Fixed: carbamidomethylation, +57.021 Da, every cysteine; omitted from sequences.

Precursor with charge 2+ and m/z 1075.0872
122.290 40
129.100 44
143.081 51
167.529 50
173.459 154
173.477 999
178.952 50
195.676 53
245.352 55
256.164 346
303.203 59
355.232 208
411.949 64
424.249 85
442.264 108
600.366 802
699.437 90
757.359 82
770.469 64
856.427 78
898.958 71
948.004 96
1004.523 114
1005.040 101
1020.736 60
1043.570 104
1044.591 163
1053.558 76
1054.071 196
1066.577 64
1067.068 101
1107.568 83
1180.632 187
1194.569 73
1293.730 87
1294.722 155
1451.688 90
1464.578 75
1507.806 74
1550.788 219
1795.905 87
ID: [Carbamyl]-VLVSAEDVLHSWAVPSLGVK, probability 0.90
Modified residues: carbamylation on the N-terminus; Formula: C98H157N25O29; Theoretical neutral mass: 2148.1579 Da; Precursor mass error: +0.9 ppm; Share of listed intensity explained: 44%; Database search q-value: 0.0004; From protein: Cytochrome c oxidase subunit 2 (COX2, H9C4W7); Residues: 152-171; Organism: Labeo rohita; Order taken from the database: A5-E6, S11-W12, P15-L17, G18-K20
Annotated peaks: {"129.100": "y1-H2O", "143.081": "b1", "256.164": "b2", "303.203": "y3", "355.232": "b3", "424.249": "b4-H2O", "442.264": "b4", "600.366": "y6", "699.437": "y7", "757.359": "b7", "770.469": "y8", "856.427": "b8", "1043.570": "y10", "1066.577": "precursor-NH3++", "1180.632": "y11", "1293.730": "y12", "1507.806": "y14"}

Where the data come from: The specimen is from Labeo rohita. Recorded for this sample: material: intestine tissue; treatment: vehicle (PBS injection); time: 48 hours post infection. Protein cleavage by trypsin. Mass spectrometer: Orbitrap Fusion. Fragmentation method: HCD.